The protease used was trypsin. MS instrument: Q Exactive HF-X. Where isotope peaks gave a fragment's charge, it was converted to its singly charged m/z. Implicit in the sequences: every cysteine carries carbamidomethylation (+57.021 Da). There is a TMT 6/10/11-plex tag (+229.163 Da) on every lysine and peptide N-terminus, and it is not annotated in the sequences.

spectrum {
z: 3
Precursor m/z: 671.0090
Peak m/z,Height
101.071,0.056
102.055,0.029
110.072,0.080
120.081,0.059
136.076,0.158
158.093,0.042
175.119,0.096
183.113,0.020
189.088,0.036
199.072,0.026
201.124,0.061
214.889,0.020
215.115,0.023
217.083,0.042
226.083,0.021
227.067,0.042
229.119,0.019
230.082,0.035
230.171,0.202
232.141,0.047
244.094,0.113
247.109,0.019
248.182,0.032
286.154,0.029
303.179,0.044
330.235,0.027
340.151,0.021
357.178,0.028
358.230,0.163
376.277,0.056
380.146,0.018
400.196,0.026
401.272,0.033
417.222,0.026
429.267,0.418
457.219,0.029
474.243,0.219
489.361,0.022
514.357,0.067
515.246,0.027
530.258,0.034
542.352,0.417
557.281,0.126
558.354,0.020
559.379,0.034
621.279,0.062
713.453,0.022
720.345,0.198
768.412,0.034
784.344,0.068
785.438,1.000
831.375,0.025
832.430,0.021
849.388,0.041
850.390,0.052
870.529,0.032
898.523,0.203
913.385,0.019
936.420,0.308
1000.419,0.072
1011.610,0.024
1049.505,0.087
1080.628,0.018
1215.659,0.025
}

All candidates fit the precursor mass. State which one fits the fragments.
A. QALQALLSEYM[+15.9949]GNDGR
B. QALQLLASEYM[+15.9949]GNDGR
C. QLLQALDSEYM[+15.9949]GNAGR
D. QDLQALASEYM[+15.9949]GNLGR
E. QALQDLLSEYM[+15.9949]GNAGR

QALQDLLSEYM[+15.9949]GNAGR, choice E.

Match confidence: high
Interpreted peaks: 101.071 imm(Q); 102.055 imm(E); 136.076 imm(Y); 158.093 y1-NH3; 175.119 y1; 183.113 int LS-H2O; 189.088 int SE-CO; 199.072 int SE-H2O; 201.124 int LS; 215.115 y2-NH3; 217.083 int SE; 229.119 int DL; 230.171 cleaved tag; 232.141 y2; 244.094 int QD; 286.154 y3-NH3; 303.179 y3; 330.235 a1; 357.178 int LQD; 358.230 b1; 380.146 int SEY; 400.196 y4-NH3; 401.272 a2; 417.222 y4; 429.267 b2; 457.219 y5-NH3; 474.243 y5; 514.357 a3; 542.352 b3; 557.281 y6-CH4SO; 621.279 y6; 720.345 y7-CH4SO; 768.412 b5-NH3; 784.344 y7; 785.438 b5; 849.388 y8-CH4SO; 870.529 a6; 898.523 b6; 913.385 y8; 936.420 y9-CH4SO; 1000.419 y9; 1011.610 b7; 1049.505 y10-CH4SO; 1080.628 b8-H2O